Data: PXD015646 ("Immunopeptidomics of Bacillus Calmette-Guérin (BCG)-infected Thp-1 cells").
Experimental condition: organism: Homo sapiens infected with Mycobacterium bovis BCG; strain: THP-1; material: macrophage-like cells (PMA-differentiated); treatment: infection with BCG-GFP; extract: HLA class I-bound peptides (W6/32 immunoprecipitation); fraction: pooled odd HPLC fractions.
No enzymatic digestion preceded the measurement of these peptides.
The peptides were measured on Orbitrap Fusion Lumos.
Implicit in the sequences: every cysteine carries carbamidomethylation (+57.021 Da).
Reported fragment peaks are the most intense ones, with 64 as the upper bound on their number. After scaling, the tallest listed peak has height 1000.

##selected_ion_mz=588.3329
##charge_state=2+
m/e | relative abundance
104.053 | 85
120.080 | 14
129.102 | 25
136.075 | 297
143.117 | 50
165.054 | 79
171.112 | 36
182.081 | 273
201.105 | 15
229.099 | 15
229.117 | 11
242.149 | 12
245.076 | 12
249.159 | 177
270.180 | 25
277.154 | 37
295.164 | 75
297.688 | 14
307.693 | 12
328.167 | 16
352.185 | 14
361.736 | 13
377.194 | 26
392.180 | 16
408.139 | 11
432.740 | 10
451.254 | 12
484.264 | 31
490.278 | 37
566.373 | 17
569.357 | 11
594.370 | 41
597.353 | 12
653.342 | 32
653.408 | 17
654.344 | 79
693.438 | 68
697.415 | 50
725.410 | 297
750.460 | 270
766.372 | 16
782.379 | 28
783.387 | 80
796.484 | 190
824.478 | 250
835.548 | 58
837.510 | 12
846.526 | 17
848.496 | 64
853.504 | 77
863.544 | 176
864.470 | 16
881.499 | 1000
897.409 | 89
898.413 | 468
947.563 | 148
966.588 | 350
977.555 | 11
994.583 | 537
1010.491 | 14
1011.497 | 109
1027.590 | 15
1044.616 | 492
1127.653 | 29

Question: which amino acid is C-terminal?
Tyrosine, written Y.

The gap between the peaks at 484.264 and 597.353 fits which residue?
The gap is 113.089, which matches leucine or isoleucine (L/I), residue mass 113.084.

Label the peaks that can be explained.
182.081  y1+ +Y
295.164  y2+ +L
352.185  y3+ +G
451.254  y4+ +V
848.496  y7+ +RLQ
947.563  y8+ +V
1044.616  y9+ +P
229.099  b2+ +MP
328.167  b3+ +V
484.264  b4+ +R
597.353  b5+ +L
725.410  b6+ +Q
824.478  b7+ +V
881.499  b8+ +G
994.583  b9+ +L
277.154  y2-H2O+
1027.590  y9-NH3+
864.470  b8-NH3+
432.740  b8-NH3++
977.555  b9-NH3+
201.105  a2+
569.357  a5+
697.415  a6+
796.484  a7+
853.504  a8+
966.588  a9+
143.117  int(GL-CO)
171.112  int(GL)
242.149  int(LQ)
270.180  int(VGL)
594.370  int(PVRLQ)
693.438  int(PVRLQV)
104.053  immonium M
136.075  immonium Y

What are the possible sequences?
* MPVRLQVGLY | confident, 99%

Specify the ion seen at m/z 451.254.
The signal at m/z 451.254 is annotated y4+: the last 4 residues (VGLY), charge 1+.

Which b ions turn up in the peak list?
b2, b3, b4, b5, b6, b7, b8 and b9.

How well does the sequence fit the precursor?
The calculated value is m/z 588.3339, and the resulting error is -1.7 ppm.